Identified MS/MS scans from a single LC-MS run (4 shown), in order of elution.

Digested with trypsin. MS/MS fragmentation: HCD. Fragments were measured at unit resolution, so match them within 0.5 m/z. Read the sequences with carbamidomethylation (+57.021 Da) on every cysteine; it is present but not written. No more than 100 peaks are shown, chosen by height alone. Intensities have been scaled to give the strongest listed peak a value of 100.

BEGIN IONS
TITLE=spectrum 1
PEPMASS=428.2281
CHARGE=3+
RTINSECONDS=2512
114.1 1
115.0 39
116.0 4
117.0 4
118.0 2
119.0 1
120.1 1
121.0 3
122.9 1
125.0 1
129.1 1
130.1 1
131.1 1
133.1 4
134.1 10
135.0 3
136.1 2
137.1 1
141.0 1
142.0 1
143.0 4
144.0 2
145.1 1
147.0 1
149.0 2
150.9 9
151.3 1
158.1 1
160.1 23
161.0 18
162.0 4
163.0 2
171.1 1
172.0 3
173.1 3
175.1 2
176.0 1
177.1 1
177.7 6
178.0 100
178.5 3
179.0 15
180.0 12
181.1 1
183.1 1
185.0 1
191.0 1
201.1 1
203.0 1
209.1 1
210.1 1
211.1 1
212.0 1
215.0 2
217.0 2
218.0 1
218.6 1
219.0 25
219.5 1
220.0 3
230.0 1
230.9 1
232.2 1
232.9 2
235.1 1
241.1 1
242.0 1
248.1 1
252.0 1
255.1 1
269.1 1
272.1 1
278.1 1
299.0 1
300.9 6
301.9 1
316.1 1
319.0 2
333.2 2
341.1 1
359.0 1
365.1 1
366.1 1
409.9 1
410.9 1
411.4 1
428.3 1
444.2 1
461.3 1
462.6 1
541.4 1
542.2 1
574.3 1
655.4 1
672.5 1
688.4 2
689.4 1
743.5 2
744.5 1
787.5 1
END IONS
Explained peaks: y1 = 175.1, b2²⁺ = 115.0
Rank 1: LNMHVNIQTGR 90%
Mass error: +1.0 ppm
Stretches of unproven order: L1-N2, M3-G10

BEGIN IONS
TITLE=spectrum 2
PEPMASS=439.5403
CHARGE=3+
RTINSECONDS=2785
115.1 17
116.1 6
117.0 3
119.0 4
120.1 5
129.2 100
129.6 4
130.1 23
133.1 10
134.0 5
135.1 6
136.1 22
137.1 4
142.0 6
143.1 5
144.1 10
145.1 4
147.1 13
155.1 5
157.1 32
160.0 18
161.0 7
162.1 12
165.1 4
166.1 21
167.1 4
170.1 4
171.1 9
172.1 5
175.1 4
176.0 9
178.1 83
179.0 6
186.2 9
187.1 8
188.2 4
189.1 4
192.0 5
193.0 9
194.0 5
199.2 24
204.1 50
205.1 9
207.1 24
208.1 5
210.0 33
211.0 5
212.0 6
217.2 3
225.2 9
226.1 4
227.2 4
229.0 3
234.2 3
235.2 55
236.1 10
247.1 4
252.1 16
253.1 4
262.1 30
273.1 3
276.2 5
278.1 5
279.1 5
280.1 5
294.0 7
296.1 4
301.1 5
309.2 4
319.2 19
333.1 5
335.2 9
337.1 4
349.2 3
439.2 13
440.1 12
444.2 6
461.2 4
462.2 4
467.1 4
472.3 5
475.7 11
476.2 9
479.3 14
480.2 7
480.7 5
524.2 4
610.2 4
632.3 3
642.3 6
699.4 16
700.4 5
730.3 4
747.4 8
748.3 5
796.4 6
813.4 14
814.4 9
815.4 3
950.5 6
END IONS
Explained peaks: y1 = 147.1, y2 = 204.1, y7²⁺ = 252.1, b3²⁺ = 136.1, b5²⁺ = 193.0, a1 = 129.2, a2 or y2-H2O = 186.2
Rank 1: RGGGGGSGGGNGGAGGGK 85%; or MGPGERAGGGGDAGK 5%
Different peptides fit this precursor.
Mass error: +1.0 ppm
Stretches of unproven order: R1-G3, G6-N11, G12-G16

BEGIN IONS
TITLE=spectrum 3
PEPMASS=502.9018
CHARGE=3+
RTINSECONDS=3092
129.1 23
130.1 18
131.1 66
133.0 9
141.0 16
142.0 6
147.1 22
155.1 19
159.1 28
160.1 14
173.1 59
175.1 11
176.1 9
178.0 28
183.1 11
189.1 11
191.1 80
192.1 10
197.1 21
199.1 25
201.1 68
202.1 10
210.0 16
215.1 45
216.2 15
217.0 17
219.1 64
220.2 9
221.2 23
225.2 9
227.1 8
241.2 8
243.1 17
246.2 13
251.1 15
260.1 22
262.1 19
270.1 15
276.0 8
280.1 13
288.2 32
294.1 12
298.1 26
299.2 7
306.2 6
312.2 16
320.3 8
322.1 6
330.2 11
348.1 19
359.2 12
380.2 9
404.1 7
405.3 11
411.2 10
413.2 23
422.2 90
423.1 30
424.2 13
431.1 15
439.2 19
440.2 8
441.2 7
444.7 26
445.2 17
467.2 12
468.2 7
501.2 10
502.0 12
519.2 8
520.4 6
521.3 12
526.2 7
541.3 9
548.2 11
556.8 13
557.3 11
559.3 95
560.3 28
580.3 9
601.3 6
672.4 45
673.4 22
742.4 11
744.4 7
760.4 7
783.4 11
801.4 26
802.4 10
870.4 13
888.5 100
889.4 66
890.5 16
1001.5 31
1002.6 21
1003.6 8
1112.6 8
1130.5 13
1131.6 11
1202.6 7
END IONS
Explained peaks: y1 = 147.1, y2 = 262.1, y3 = 422.2, y4 = 559.3, y4²⁺ = 280.1, y5 = 672.4, y6 = 801.4, y7 = 888.5, y7²⁺ = 444.7, y8 = 1001.5, y9 = 1130.5, b2 = 159.1, b3 = 306.2, y1-H2O = 129.1, y3-H2O = 404.1, y4-H2O = 541.3, b3-H2O = 288.2, b4-H2O = 359.2, a2 = 131.1, y3 isotope = 423.1, y4 isotope = 560.3, y5 isotope = 673.4, y6 isotope = 802.4, y7 isotope = 889.4, y8 isotope = 1002.6, y9 isotope = 1131.6
Rank 1: GTFAELSELHCDK 99%
Mass error: +1.0 ppm
Stretches of unproven order: G1-T2

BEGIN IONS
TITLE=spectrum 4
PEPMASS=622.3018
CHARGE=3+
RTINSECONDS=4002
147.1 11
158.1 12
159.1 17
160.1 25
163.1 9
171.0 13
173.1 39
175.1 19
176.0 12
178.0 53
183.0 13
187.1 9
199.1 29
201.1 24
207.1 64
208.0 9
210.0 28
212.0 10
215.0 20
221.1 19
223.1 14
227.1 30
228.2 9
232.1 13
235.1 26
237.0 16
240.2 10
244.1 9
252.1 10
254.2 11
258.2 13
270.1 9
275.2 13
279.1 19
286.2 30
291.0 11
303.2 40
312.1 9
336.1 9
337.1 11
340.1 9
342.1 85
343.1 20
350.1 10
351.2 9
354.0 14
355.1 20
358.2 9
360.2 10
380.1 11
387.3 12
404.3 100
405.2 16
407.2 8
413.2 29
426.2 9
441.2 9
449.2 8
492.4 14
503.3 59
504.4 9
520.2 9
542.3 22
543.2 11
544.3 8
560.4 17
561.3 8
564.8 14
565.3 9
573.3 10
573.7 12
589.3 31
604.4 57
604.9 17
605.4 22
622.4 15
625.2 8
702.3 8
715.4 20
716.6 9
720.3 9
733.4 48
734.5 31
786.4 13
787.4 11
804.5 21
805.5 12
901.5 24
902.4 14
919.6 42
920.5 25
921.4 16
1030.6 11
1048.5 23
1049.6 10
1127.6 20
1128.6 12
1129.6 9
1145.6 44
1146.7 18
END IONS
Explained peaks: y1 = 175.1, y2 = 232.1, y3 = 303.2, y4 = 404.3, y5 = 503.3, y6 = 604.4, y7 = 733.4, y8 = 804.5, y9 = 919.6, y10 = 1048.5, y11 = 1145.6, y11²⁺ = 573.3, b2 = 235.1, b3 = 350.1, b4 = 407.2, b5 = 520.2, b7 = 720.3, y3-NH3 = 286.2, y4-NH3 = 387.3, y7-H2O = 715.4, b6-H2O = 589.3, a2 = 207.1, y4 isotope = 405.2, y5 isotope = 504.4, y8 isotope = 805.5, y9 isotope = 920.5, y10 isotope = 1049.6, y11 isotope = 1146.7
Rank 1: AYDGLSLPEDAETVTAGR 99%
Mass error: -0.8 ppm
Stretches of unproven order: A1-Y2, S6-L7